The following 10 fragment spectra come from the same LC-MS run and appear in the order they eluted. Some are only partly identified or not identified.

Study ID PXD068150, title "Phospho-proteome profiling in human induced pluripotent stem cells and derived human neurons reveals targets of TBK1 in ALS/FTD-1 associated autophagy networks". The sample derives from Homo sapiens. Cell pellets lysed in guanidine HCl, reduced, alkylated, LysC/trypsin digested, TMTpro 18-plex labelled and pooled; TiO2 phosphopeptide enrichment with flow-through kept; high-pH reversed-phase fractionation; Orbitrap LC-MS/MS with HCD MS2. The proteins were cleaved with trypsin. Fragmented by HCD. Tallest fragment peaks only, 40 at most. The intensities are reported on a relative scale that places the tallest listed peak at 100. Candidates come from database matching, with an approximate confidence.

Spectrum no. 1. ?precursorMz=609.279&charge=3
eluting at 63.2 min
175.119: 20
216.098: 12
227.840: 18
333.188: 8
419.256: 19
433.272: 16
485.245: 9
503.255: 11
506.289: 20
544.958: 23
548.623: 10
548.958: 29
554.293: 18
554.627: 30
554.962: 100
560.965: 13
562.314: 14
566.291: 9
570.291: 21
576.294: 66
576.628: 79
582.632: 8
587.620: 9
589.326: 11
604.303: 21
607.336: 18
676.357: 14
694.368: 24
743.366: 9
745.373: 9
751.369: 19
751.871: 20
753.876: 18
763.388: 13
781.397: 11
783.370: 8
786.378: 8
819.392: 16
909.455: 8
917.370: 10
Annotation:
mz,ion
175.119,y1 +R
333.188,y3 +AS
917.370,y8
419.256,b1 +(+304.21)-N
506.289,b2 +S
607.336,b3 +T
694.368,b4 +S
781.397,b5 +S
909.455,b6 +Q
503.255,y5-H3PO4
604.303,y6-H3PO4
819.392,y8-H3PO4
589.326,b3-H2O
676.357,b4-H2O
763.388,b5-H2O
Possible identities:
1) (+304.21)-NSTSSQSQTST(+79.97)ASR (tentative)
2) (+304.21)-NSTSSQSQTS(+79.97)TASR (tentative)
3) (+304.21)-NSTSSQSQTSTAS(+79.97)R (speculative)
4) (+304.21)-NSTSSQSQT(+79.97)STASR (speculative)
These differ only in where the modification sits.
Taxon: Homo sapiens

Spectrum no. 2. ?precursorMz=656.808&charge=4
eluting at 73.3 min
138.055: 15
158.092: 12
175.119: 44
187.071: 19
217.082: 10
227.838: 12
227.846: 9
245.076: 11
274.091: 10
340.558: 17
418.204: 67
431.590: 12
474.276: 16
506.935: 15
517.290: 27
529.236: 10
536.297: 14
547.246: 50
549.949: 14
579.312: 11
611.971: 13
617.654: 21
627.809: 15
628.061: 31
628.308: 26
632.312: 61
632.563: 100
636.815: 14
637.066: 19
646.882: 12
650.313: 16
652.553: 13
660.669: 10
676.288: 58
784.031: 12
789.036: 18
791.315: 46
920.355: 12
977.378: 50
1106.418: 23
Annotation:
mz,ion
175.119,y1 +R
418.204,y4 +GGE
547.246,y5 +E
676.288,y6 +E
791.315,y7 +D
920.355,y8 +E
977.378,y9 +G
1106.418,y10 +E
506.935,b8+++
549.949,b9+++ +E
611.971,b11+++ +GE
650.313,b12+++ +D
158.092,y1-NH3
529.236,y5-H2O
646.882,b7-H3PO4++
632.312,precursor-H3PO4++++
652.553,precursor-NH3++++
187.071,internal EG
217.082,internal ED-CO
245.076,internal ED
632.563,precursor-H3PO4++++ 13C
Possible identities:
1) (+304.21)-RK(+304.21)GSGS(+79.97)EQEGEDEEGGER (tentative)
2) (+304.21)-RK(+304.21)GS(+79.97)GSEQEGEDEEGGER (tentative)
These differ only in where the modification sits.
Taxon: Homo sapiens

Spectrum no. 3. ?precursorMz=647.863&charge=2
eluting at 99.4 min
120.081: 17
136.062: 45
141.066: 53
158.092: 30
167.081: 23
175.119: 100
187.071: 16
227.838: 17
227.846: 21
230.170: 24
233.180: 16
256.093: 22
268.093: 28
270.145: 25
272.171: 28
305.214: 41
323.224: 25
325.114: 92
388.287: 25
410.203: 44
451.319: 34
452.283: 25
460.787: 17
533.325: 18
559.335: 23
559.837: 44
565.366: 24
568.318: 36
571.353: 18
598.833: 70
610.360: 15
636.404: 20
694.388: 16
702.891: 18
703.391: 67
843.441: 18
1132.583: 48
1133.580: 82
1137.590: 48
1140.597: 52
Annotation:
mz,ion
175.119,y1 +R
843.441,y7
452.283,b1 +(+304.21)-F
565.366,b2 +I
636.404,b3 +A
158.092,y1-NH3
120.081,immonium F
305.214,intact tag
Possible identities:
1) (+304.21)-FIAQNQNR (good)
Mods: a TMTpro tag on the N-terminus; Explained intensity: 20%; Taxon: Homo sapiens

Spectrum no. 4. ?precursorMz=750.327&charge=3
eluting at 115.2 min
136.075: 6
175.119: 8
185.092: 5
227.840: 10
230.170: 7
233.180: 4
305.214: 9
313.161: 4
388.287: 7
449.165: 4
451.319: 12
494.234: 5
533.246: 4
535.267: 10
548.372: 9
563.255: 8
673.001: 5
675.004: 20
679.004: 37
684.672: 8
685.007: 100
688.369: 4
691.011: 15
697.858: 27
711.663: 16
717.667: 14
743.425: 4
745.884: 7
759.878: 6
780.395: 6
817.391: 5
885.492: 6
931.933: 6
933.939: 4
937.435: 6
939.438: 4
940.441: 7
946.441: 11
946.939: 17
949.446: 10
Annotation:
mz,ion
175.119,y1 +R
535.267,b2 +(+304.21)-DD
688.369,b7++
745.884,b8++ +D
494.234,y4-H3PO4
780.395,b9-H3PO4++
717.667,precursor-H3PO4+++
136.075,immonium Y
305.214,intact tag
Possible identities:
1) (+304.21)-DDGYSTK(+304.21)DS(+79.97)YSS(+79.97)R (tentative)
2) (+304.21)-DDGYSTK(+304.21)DS(+79.97)YS(+79.97)SR (speculative)
These differ only in where the modification sits.

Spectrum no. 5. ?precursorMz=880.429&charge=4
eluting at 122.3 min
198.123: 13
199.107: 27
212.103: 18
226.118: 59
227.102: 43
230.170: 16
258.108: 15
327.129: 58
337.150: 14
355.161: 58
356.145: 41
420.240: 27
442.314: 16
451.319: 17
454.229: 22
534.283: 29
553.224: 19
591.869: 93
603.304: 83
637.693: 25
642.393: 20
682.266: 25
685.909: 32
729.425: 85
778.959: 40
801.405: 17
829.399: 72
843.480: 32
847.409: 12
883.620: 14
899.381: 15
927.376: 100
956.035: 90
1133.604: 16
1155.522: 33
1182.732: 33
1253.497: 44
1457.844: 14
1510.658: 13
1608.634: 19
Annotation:
mz,ion
451.319,y1 +K(+304.21)
883.620,y2 +K(+304.21)
442.314,y2++
1182.732,y5 +PSD
591.869,y5++
642.393,y6++ +T
685.909,y7++ +S
1457.844,y8 +S
729.425,y8++
778.959,y9++ +V
843.480,y10++ +E
956.035,y12++ +PQ
637.693,y12+++
1133.604,y15++ +PEE
420.240,b1 +(+304.21)-D
534.283,b2 +N
927.376,b5 +S(+79.97)PE
1253.497,b8 +PND
1608.634,b11 +PEE
603.304,b3-H3PO4
829.399,b5-H3PO4
1155.522,b8-H3PO4
1510.658,b11-H3PO4
899.381,a5
198.123,internal PQ-CO
199.107,internal TP
212.103,internal PN
226.118,internal PQ
227.102,internal PE
258.108,internal QE
327.129,internal PND
337.150,internal EPQ-H2O
355.161,internal EPQ
356.145,internal PEE
454.229,internal PQEV
553.224,internal PEPND
682.266,internal PNDPEE
Possible identities:
1) (+304.21)-DNS(+79.97)PEPNDPEEPQEVSSTPSDK(+304.21)K(+304.21) (firm)
Mods: a TMTpro tag on the N-terminus, phosphorylation on S3, a TMTpro tag on K22 and a TMTpro tag on K23; Explained intensity: 97%; Taxon: Homo sapiens

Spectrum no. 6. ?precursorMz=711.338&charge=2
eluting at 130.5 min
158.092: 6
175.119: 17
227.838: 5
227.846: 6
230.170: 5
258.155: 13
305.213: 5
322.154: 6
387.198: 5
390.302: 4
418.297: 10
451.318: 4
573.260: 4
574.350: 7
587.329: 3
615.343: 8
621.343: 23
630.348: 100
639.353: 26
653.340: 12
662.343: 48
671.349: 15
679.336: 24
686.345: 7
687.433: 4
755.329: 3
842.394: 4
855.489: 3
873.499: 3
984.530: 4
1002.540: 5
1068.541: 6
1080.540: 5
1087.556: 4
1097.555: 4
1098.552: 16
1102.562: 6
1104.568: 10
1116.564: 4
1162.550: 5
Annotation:
mz,ion
175.119,y1 +R
322.154,y2 +M(+15.99)
418.297,b1 +(+304.21)-L
158.092,y1-NH3
258.155,y2-CH4SO
387.198,y3-CH4SO
573.260,y5-CH4SO
686.345,y6-CH4SO
574.350,b3-H3PO4
687.433,b4-H3PO4
873.499,b6-H3PO4
1002.540,b7-H3PO4
390.302,a1
662.343,precursor-H3PO4++
679.336,precursor-CH4SO++
305.213,intact tag
Possible identities:
1) (+304.21)-LSS(+79.97)LGEEM(+15.99)R (tentative)
2) (+304.21)-LS(+79.97)SLGEEM(+15.99)R (speculative)
These differ only in where the modification sits.
Taxon: Homo sapiens

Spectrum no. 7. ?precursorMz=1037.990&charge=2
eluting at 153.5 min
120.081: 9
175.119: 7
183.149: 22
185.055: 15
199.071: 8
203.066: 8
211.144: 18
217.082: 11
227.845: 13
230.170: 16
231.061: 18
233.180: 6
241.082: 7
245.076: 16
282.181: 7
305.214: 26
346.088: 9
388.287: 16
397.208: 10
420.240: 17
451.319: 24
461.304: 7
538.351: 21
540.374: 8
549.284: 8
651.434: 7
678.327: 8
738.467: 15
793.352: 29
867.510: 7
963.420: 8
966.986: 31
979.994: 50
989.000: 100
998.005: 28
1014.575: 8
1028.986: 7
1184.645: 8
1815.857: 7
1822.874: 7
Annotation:
mz,ion
451.319,y1 +K(+304.21)
538.351,y2 +S
651.434,y3 +L
738.467,y4 +S
867.510,y5 +E
1014.575,y6 +F
420.240,b1 +(+304.21)-D
549.284,b2 +E
678.327,b3 +E
793.352,b4 +D
1184.645,y8-H3PO4
963.420,b6-H3PO4
989.000,precursor-H3PO4++
1028.986,precursor-H2O++
199.071,internal DT-H2O
217.082,internal DT
245.076,internal ED
120.081,immonium F
305.214,intact tag
Possible identities:
1) (+304.21)-DEEDTS(+79.97)FESLSK(+304.21) (fair)
2) (+304.21)-DEEDT(+79.97)SFESLSK(+304.21) (speculative)
These differ only in where the modification sits.
Taxon: Homo sapiens

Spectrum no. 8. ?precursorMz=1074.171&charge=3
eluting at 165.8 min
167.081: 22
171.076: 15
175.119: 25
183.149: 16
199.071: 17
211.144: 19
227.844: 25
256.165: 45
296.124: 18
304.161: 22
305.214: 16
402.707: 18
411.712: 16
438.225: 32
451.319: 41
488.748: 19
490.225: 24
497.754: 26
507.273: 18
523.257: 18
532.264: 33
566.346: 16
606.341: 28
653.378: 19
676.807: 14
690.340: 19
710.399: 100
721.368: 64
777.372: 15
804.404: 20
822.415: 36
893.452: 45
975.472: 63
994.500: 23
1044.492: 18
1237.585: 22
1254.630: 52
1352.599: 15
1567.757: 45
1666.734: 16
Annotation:
mz,ion
175.119,y1 +R
304.161,y2 +E
490.225,y4 +GE
690.340,y6 +SL
777.372,y7 +S
975.472,y9 +PT
1352.599,y12 +PLS(+79.97)
676.807,y12++
1044.492,y10-H3PO4
1567.757,y15-H3PO4
804.404,b5-NH3
1237.585,b10-NH3
305.214,intact tag
Possible identities:
1) (+304.21)-NSVDTATSSSLSTPSEPLS(+79.97)PTSSLGEER (good)
Mods: a TMTpro tag on the N-terminus and phosphorylation on S19; Explained intensity: 29%; Taxon: Homo sapiens

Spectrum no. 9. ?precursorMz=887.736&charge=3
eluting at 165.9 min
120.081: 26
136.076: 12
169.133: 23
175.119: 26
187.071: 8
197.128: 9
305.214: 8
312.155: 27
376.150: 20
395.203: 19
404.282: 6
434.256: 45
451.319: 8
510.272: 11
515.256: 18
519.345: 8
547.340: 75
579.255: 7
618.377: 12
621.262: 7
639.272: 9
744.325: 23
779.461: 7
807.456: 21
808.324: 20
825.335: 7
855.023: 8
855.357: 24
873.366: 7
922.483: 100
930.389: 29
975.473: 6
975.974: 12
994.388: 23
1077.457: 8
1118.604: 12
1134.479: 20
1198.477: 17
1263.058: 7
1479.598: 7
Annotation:
mz,ion
175.119,y1 +R
579.255,y4 +M(+15.99)QE
808.324,y7 +GGD
994.388,y9 +GE
1198.477,y11 +GF
434.256,b1 +(+304.21)-E
547.340,b2 +L
807.456,b4 +PY
922.483,b5 +D
1118.604,b7 +PV
515.256,y4-CH4SO
744.325,y7-CH4SO
873.366,y8-CH4SO
930.389,y9-CH4SO
1077.457,y10-CH4SO
1134.479,y11-CH4SO
1479.598,y14-CH4SO
519.345,a2
779.461,a4
169.133,internal PV-CO
187.071,internal EG
197.128,internal PV
312.155,internal DPV
376.150,internal PYD
120.081,immonium F
136.076,immonium Y
305.214,intact tag
Possible identities:
1) (+304.21)-ELPYDPVDTEGFGEGGDM(+15.99)QER (firm)
Mods: a TMTpro tag on the N-terminus and oxidation on M18; Explained intensity: 82%; Taxon: Homo sapiens

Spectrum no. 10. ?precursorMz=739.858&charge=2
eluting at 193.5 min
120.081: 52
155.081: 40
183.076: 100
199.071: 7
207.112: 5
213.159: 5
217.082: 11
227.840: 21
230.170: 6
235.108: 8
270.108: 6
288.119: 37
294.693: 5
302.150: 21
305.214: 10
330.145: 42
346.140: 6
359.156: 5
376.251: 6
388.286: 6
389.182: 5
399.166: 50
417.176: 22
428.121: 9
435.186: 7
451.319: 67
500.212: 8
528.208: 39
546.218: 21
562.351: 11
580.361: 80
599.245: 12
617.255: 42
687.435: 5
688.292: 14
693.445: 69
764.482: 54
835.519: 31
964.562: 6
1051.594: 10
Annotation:
mz,ion
451.319,y1 +K(+304.21)
580.361,y2 +E
693.445,y3 +L
764.482,y4 +A
835.519,y5 +A
964.562,y6 +E
1051.594,y7 +S
428.121,b3 +(+42.01)-S(+79.97)AF
562.351,y2-H2O
183.076,b2-H3PO4
330.145,b3-H3PO4
417.176,b4-H3PO4
546.218,b5-H3PO4
617.255,b6-H3PO4
688.292,b7-H3PO4
199.071,internal SE-H2O
207.112,internal FS-CO
217.082,internal SE
235.108,internal FS
270.108,internal SEA-H2O
288.119,internal SEA
359.156,internal SEAA
435.186,internal AFSE
120.081,immonium F
305.214,intact tag
Possible identities:
1) (+42.01)-S(+79.97)AFSEAALEK(+304.21) (firm)
Mods: acetylation on the N-terminus, phosphorylation on S1 and a TMTpro tag on K10; Explained intensity: 76%; Taxon: Homo sapiens